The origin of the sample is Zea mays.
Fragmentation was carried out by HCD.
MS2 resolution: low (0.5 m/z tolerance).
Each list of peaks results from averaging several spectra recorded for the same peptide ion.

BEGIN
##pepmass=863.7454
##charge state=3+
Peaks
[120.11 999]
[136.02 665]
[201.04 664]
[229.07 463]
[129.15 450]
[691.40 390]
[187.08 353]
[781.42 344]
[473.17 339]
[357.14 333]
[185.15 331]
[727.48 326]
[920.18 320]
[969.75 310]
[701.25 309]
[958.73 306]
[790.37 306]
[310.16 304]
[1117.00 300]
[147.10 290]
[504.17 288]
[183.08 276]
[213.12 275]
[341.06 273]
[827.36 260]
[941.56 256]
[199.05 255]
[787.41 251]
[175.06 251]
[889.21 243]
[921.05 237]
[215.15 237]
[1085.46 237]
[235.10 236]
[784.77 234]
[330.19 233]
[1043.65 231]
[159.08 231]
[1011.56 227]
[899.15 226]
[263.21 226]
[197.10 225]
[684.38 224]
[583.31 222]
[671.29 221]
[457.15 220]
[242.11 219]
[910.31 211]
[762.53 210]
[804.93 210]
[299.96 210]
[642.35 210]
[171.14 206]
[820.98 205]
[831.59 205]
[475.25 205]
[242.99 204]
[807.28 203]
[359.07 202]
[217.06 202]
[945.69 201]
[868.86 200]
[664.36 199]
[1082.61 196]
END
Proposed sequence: DLQFFVGESM[Oxidation]KDEASVVFAYYK (99%)
Modified residues: oxidation on M10; Molecular formula: C120H173N25O37S; Theoretical neutral mass: 2588.2145 Da
Labelled peaks:
120.11  immonium F
129.15  y(1)-H2O+
136.02  immonium Y
147.10  y(1)+
201.04  a(2)+
229.07  b(2)+
310.16  y(2)+
357.14  b(3)+
473.17  y(3)+
504.17  b(4)+
691.40  y(5)+
790.37  y(6)+
807.28  b(7)+ or b(14)++
827.36  y(14)++
920.18  y(16)++
969.75  y(17)++
1043.65  y(18)++
1117.00  y(19)++